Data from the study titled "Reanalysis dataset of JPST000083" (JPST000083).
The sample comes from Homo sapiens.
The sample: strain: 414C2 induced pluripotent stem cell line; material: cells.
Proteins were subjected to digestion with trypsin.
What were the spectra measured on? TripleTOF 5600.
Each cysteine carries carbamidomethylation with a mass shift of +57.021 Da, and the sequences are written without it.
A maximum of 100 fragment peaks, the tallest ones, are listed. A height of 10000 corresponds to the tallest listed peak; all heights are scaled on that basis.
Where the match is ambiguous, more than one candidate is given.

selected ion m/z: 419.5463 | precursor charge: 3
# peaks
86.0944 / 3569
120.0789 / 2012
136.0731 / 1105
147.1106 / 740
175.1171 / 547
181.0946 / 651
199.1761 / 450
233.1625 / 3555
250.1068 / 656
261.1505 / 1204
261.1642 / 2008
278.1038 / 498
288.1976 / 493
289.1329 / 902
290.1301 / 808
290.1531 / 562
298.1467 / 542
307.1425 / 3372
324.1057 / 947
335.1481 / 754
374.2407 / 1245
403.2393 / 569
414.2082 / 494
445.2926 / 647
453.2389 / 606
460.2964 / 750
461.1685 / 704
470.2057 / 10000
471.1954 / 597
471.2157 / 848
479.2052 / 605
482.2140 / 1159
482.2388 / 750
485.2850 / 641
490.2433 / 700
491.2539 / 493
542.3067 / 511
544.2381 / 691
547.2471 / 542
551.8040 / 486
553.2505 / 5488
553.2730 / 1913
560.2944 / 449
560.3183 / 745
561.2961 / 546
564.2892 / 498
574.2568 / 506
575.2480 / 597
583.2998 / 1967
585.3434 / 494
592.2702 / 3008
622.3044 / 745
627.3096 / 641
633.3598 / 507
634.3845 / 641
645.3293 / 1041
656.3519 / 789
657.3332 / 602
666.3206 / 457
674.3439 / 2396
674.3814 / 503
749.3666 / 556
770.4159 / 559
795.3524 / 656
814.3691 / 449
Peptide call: FLLADNLYCK
Confidence: 0.99
Mods: only the fixed ones | Calculated mass: 1255.6271 Da | Error: -8.0 ppm | Share of listed intensity explained: 48% | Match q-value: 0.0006 | Source protein: Prefoldin subunit 3 (VBP1, P61758) | Location: 105-114 | Species: Homo sapiens | Residues whose order the peaks leave open: F1-L2, A4-D5
Ion assignments: 147.11 [y1], 307.14 [y2], 470.21 [y3], 583.30 [y4], 261.16 [b2], 374.24 [b3], 560.32 [b5], 674.34 [b6], 289.13 [y2-H2O], 542.31 [b5-H2O], 656.35 [b6-H2O], 657.33 [b6-NH3], 770.42 [b7-NH3], 233.16 [a2], 86.09 [L/I immonium], 120.08 [F immonium], 136.07 [Y immonium]